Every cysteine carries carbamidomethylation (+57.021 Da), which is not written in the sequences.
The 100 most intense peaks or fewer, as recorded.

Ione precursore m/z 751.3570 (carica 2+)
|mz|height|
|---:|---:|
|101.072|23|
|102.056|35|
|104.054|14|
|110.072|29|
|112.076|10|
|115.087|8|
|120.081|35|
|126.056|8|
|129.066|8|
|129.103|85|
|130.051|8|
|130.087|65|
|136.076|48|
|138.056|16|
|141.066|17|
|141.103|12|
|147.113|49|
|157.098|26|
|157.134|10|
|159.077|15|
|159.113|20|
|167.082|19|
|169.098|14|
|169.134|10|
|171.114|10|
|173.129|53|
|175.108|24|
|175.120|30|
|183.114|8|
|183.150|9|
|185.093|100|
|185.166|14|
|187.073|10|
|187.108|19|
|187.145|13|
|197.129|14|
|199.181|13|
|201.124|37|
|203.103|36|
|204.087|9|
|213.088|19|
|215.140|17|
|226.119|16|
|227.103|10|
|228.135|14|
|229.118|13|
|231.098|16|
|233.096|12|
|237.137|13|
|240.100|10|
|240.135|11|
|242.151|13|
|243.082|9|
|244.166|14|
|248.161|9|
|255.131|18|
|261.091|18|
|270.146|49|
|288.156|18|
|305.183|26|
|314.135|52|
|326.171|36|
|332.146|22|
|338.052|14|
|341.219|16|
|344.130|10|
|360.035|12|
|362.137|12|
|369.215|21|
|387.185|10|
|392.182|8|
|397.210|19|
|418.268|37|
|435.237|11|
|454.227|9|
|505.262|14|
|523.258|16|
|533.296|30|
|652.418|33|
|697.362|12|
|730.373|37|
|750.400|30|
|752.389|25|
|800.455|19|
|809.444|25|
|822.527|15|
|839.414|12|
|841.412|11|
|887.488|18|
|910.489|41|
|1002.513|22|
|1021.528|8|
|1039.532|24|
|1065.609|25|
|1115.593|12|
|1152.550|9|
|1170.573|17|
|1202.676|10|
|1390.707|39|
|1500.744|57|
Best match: TTEMETIYDLGTK
Estimated probability: 99%
Lower-ranked matches: none found
Elemental formula: C64H104N14O25S
Mass error: -1.5 ppm
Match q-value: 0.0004
Source protein: RuvB-like 2 (RUVBL2, Q9Y230)
Protein positions: 165-177
Taxon: Homo sapiens
Observed mass: 1500.699 Da
Peaks accounted for:
* 102.056 = immonium E
* 104.054 = immonium M
* 129.103 = y1-H2O
* 130.087 = y1-NH3
* 136.076 = immonium Y
* 147.113 = y1
* 175.108 = a2
* 185.093 = b2-H2O
* 203.103 = b2
* 248.161 = y2
* 288.156 = y3-NH3
* 305.183 = y3
* 314.135 = b3-H2O
* 332.146 = b3
* 344.130 = int(TEM-H2O)
* 362.137 = int(TEM)
* 392.182 = int(IYD)
* 418.268 = y4
* 533.296 = y5
* 809.444 = y7
* 910.489 = y8
* 1021.528 = y9-H2O
* 1039.532 = y9
* 1170.573 = y10

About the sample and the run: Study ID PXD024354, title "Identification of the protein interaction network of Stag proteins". The sample originates from Homo sapiens. The study maps chromatin-bound STAG1 (SA1) interaction partners in HCT116 cells with and without acute auxin-induced RAD21 (cohesin) degradation. SA1 immunoprecipitations from untreated, auxin-treated, control siRNA and SA1 siRNA cells, plus IgG mock pulldowns, were compared by label-free quantification in three biological replicates. Sample conditions: strain: HCT116 RAD21-mAID-mClover OsTIR1; material: chromatin-bound protein immunoprecipitate. The protein sample was treated with trypsin for digestion. The data come from Q Exactive. These are deconvoluted peaks, so an ion of higher charge, the precursor included, can appear at its 1+ m/z.